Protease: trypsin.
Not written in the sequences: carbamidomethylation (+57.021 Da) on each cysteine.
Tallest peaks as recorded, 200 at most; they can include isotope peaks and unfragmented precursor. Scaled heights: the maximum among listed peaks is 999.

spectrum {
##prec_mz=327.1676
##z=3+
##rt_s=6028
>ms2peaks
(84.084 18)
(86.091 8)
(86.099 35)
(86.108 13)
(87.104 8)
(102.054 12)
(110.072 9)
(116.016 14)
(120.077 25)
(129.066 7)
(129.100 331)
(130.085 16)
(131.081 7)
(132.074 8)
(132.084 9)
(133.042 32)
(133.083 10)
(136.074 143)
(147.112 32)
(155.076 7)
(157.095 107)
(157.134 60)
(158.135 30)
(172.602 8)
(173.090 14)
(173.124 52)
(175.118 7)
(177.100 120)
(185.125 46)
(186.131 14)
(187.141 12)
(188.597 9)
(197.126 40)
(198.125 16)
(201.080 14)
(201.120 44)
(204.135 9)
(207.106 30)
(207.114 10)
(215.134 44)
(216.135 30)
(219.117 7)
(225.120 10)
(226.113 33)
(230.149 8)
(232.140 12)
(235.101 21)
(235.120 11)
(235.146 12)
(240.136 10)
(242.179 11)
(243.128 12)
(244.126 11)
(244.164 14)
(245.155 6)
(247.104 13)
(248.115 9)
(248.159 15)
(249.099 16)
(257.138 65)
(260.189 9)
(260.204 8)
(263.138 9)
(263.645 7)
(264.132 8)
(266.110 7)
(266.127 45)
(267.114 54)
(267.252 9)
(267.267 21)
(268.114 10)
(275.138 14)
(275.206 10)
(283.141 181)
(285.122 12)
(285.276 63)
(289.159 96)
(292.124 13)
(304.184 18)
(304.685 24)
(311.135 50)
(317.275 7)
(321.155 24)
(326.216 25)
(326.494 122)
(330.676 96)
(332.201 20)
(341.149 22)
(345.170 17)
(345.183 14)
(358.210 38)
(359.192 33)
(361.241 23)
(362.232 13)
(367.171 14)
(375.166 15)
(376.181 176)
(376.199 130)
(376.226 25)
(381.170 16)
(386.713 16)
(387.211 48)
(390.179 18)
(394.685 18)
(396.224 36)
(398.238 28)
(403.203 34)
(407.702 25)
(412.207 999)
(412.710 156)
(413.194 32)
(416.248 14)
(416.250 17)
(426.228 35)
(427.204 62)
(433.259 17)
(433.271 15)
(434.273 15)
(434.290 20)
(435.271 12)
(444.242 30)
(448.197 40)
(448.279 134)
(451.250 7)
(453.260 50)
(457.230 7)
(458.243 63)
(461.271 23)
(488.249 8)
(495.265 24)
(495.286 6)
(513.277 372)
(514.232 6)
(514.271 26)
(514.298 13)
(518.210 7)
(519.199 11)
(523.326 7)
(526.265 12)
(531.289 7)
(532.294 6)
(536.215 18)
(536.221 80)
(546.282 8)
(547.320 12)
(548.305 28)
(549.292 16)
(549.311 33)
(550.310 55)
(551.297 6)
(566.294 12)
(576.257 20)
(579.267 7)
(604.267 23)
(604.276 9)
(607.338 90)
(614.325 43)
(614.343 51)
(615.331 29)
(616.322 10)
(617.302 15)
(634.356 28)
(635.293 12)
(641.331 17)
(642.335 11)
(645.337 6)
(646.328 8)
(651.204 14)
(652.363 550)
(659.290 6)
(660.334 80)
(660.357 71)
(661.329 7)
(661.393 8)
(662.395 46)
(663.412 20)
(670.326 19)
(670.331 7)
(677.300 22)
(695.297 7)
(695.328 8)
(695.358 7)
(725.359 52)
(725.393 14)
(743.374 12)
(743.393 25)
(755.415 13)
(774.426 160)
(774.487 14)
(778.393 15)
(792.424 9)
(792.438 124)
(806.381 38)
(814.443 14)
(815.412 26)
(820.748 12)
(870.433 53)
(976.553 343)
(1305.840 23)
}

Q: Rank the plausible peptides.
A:
1. GVYFHQTK (confidence 98%)

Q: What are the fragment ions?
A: y1 (147.112), y2 (248.159), y3 (376.226), y4 (513.277), y4++ (257.138), y5 (660.357), y5++ (330.676), y6++ (412.207), y6+++ (275.138), b2 (157.095), b5 (604.276), y1-NH3 (130.085), y2-H2O (230.149), y3-H2O (358.210), y3-NH3 (359.192), y4-H2O (495.265), y6-NH3 (806.381), y6-H2O++ (403.203), a2 (129.100), int(HQT) (367.171), int(FHQ) (413.194), int(YFH) (448.197), int(YFHQ) (576.257), immonium H (110.072), immonium Y (136.074), y6++ M+1 (412.710)